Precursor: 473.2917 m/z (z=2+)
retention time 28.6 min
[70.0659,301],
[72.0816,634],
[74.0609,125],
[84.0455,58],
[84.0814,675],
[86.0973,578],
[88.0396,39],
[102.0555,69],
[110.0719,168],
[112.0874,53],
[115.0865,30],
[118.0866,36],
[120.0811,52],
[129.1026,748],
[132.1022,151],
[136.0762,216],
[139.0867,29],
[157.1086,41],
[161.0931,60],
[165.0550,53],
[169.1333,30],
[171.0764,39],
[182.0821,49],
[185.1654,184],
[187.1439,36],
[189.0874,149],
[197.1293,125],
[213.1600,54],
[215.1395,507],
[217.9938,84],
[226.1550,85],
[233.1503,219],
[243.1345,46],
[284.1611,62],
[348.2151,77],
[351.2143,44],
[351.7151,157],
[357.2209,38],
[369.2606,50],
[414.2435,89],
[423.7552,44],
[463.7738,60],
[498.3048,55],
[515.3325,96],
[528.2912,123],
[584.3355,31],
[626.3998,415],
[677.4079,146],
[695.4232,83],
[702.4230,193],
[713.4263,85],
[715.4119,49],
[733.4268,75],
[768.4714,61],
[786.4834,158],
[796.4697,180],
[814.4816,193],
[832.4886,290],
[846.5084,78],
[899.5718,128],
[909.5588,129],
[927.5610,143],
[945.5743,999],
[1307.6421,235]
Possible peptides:
1. VLREKSTL (confidence 99%)
Bond coverage: 7 of 7
Protein's organism: Homo sapiens
Stretches of unproven order: none
Interpreted peaks:
immonium V: 72.08
immonium T: 74.06
immonium E-H2O: 84.05
immonium K-NH3: 84.08
immonium L/I: 86.10
immonium E: 102.06
immonium R-NH3: 112.09
y1: 132.10
a2: 185.17
b2: 213.16
y2-H2O: 215.14
y2: 233.15
b6-H2O++: 348.22
b6++: 357.22
b3: 369.26
internal REK: 414.24
y7++: 423.76
b4: 498.30
b5: 626.40
b6-H2O: 695.42
b6: 713.43
y6-H2O: 715.41
y6: 733.43
a7: 786.48
b7-H2O: 796.47
b7: 814.48
y7: 846.51
prec: 945.57

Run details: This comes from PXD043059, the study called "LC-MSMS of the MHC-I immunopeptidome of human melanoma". Sample species: Homo sapiens. Recorded for this sample: extract: MHC class I immunoprecipitated peptides. Take into account that no protease digestion was applied to these peptides. Spectra were acquired on orbitrap.